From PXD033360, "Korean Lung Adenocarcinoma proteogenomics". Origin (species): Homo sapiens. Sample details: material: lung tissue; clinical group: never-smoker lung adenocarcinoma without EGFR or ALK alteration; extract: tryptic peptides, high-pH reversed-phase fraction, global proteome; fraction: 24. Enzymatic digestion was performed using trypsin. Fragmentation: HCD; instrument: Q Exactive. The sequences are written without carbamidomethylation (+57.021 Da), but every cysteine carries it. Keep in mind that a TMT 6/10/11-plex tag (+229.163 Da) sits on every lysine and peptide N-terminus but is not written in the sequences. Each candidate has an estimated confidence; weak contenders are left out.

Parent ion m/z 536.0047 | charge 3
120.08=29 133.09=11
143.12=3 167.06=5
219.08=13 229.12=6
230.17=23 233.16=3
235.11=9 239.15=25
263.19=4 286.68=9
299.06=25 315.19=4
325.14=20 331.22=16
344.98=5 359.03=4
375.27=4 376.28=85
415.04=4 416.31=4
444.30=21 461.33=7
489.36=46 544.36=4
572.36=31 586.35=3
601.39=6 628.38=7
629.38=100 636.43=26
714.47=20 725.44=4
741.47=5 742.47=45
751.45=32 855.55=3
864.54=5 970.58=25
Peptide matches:
- TIQGLIDFIK (0.99)
Mods: only the fixed ones | Monoisotopic mass: 1604.9907 Da | Precursor error: +1.0 ppm | Intensity explained: 76% | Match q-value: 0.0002 | From protein: Ubiquitin-like protein ATG12 (ATG12, O94817) | Order not shown by the fragments: none
Fragment annotation: 376.28 (y1); 489.36 (y2); 636.43 (y3); 751.45 (y4); 864.54 (y5); 331.22 (b1); 444.30 (b2); 572.36 (b3); 629.38 (b4); 742.47 (b5); 855.55 (b6); 970.58 (b7); 725.44 (b5-NH3); 416.31 (a2); 544.36 (a3); 601.39 (a4); 714.47 (a5); 229.12 (int. ID); 120.08 (imm F); 230.17 (intact tag)